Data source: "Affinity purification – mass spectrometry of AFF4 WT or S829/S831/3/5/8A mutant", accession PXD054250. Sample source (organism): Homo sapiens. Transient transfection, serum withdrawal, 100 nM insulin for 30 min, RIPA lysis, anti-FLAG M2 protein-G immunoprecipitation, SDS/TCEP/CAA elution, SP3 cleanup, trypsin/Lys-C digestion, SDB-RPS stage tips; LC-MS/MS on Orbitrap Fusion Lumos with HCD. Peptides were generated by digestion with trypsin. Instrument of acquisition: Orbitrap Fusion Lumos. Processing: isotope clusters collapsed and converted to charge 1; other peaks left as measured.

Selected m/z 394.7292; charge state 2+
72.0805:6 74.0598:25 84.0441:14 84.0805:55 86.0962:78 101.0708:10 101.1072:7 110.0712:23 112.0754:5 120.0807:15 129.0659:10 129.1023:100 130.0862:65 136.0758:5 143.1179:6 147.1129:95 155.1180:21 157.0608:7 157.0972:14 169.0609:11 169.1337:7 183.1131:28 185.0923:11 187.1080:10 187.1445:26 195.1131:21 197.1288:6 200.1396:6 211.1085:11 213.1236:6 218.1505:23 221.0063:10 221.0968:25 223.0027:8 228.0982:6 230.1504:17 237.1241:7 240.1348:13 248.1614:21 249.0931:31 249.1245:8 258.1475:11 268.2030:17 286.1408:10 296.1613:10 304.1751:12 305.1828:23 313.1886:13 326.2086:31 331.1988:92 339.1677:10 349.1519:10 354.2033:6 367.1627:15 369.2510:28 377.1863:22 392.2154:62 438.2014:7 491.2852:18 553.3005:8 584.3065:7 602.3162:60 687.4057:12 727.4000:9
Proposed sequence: SLPVSGTK
Assignment confidence: near certain
Theoretical neutral mass: 787.4440 Da; Explained intensity: 44%; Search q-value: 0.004; Source protein: Myocardin-related transcription factor A (MRTFA, Q969V6); Position in protein: 363-370; Taxon: Homo sapiens; Precursor neutral mass: 787.444 Da
Fragment matches: immonium V = 72.0805; immonium T = 74.0598; immonium K-NH3 = 84.0805; immonium L/I = 86.0962; immonium K = 101.1072; y1-H2O = 129.1023; y1-NH3 = 130.0862; y1 = 147.1129; b2-H2O = 183.1131; y2-H2O = 230.1504; y2 = 248.1614; y3 = 305.1828; y4 = 392.2154; y5 = 491.2852